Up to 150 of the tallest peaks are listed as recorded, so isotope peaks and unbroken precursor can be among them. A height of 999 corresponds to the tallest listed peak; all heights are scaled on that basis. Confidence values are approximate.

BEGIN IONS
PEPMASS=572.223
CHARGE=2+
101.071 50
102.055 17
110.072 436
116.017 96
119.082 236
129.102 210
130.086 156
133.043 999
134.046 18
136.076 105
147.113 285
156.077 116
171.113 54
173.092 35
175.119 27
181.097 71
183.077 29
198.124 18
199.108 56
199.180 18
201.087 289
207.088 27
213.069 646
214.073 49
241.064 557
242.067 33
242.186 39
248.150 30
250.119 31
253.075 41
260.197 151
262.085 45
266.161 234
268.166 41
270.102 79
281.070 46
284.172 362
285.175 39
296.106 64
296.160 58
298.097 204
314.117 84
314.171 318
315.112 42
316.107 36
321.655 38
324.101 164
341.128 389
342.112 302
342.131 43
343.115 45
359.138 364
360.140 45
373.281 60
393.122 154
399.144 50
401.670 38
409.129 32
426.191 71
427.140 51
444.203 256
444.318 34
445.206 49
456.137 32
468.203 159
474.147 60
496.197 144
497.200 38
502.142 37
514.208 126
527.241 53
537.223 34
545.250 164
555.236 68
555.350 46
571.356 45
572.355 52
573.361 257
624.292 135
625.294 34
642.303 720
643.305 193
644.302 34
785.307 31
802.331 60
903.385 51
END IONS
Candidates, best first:
1) C(+39.99)PTC(+57.02)PTC(+57.02)HK [75%]
Observed mass: 1142.431 Da
Annotation:
110.072,immonium H
116.017,a1
129.102,y1-H2O
130.086,y1-NH3
133.043,immonium C(cam)
134.046,immonium C(cam) isotope
147.113,y1
171.113,internal-PT-CO
181.097,internal-PT-H2O
199.108,internal-PT
213.069,a2
214.073,a2 isotope
241.064,b2
242.067,b2 isotope
262.085,internal-TC(+57.02)
266.161,y2-H2O
270.102,internal-C(+57.02)H-CO
284.172,y2
285.175,y2 isotope
298.097,internal-C(+57.02)H
314.117,a3
321.655,y5 2+
324.101,b3-H2O
341.128,internal-PTC(+57.02)-H2O
342.112,b3
342.131,internal-PTC(+57.02)-H2O isotope
343.115,b3 isotope
359.138,internal-PTC(+57.02)
360.140,internal-PTC(+57.02) isotope
399.144,internal-TC(+57.02)H
401.670,y6 2+
426.191,y3-H2O
444.203,y3
445.206,y3 isotope
474.147,a4
496.197,internal-PTC(+57.02)H
497.200,internal-PTC(+57.02)H isotope
502.142,b4
527.241,y4-H2O
545.250,y4
624.292,y5-H2O
625.294,y5-H2O isotope
642.303,y5
643.305,y5 isotope
785.307,y6-NH3
802.331,y6
903.385,y7

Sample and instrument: The sample comes from Rattus norvegicus. The sample: method: nanoLC-MS/MS, data-dependent acquisition, label-free. For digestion, trypsin was used.